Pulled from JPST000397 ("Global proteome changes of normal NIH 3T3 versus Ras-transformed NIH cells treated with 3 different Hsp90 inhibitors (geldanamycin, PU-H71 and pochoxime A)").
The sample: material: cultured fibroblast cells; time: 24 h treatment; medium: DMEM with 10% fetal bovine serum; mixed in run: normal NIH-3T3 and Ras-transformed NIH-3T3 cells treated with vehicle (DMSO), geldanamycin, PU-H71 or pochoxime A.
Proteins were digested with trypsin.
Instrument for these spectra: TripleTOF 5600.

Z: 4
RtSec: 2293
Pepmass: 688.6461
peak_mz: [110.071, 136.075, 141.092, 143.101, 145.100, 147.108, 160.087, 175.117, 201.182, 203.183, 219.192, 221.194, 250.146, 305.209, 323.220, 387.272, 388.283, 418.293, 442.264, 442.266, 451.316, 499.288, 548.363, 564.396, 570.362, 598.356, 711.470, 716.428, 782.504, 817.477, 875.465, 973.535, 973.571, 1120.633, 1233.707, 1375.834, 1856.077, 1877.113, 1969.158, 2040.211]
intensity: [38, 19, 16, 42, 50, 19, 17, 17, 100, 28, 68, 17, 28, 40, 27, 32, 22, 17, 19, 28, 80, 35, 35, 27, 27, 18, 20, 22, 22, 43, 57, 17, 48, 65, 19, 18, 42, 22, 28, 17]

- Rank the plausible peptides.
  [+304.2054]-HGVYNPNK[+304.2054]IFGVTTLDIVR, 0.99

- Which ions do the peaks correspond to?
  {"imm H": 110.071, "imm Y": 136.075, "y1": 175.117, "b2^2": 250.146, "tag ion": 305.209, "y3": 387.272, "b1": 442.266, "b2": 499.288, "a3": 570.362, "b3": 598.356, "y6": 716.428, "y7": 817.477, "b5": 875.465, "y9": 973.571, "y10": 1120.633, "y11": 1233.707, "y14": 1877.113}

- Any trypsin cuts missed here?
  The peptide has 1, after K8.

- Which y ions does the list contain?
  y1, y3, y6, y7, y9, y10, y11 and y14.